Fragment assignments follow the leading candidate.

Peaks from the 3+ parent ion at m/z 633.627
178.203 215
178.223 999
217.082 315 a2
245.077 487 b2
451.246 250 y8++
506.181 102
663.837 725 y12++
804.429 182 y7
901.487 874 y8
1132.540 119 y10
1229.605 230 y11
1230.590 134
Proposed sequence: DEVDGGPPC(+57.02)APGGTAK(+114.04)TR (90%)
PTMs: carbamidomethylation on C9 and a diglycine remnant of ubiquitin on K16
Molecular formula: C76H123N25O30S
Calculated monoisotopic mass: 1897.8588 Da
Intensity explained: 69%
Backbone bonds with an ion: 6 of 17
Protein's organism: Homo sapiens
Residues the ladder does not order: D1-E2, V3-G6, C9-A10, G12-R18

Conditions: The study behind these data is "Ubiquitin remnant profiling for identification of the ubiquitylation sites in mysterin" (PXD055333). Sampled organism(s): Homo sapiens. The sample: strain: HEK293T; material: cells; genotype: mysterin RING finger and RZ finger mutant (H4014N/H4509A) overexpression; extract: K-ε-GG ubiquitin remnant peptide enrichment. Cleavage enzyme: trypsin. Measured on Orbitrap Fusion Lumos (HCD).